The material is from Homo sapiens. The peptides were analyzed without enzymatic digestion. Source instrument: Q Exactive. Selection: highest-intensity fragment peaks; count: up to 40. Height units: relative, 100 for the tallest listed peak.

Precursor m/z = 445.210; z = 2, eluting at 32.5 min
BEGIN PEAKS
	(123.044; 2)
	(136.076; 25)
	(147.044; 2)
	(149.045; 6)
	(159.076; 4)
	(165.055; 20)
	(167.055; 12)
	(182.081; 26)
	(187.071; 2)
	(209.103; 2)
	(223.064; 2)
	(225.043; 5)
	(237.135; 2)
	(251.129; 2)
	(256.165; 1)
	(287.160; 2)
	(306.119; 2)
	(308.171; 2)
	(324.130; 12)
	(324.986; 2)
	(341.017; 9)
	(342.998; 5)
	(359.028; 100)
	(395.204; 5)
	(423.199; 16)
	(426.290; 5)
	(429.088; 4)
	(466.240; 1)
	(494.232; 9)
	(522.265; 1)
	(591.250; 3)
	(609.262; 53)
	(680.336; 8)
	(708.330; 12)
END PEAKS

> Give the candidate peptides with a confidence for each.
DAVHADVY (90%); alternatively DAHVADVY (5%)
These differ by one swap of neighbours.

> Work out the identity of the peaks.
y1 +Y	182.081
b2 +DA	187.071
b4 +VH	423.199
b5 +A	494.232
b6 +D	609.262
b7 +V	708.330
b6-H2O	591.250
a2	159.076
a4	395.204
a5	466.240
a7	680.336
int(HA)	209.103
int(VH)	237.135
int(AVH)	308.171
int(HAD)	324.130
imm Y	136.076

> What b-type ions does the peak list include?
b2, b4, b5, b6 and b7.

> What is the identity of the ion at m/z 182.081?
The identity of the m/z 182.081 peak is y1: the last residue (Y), charge 1+.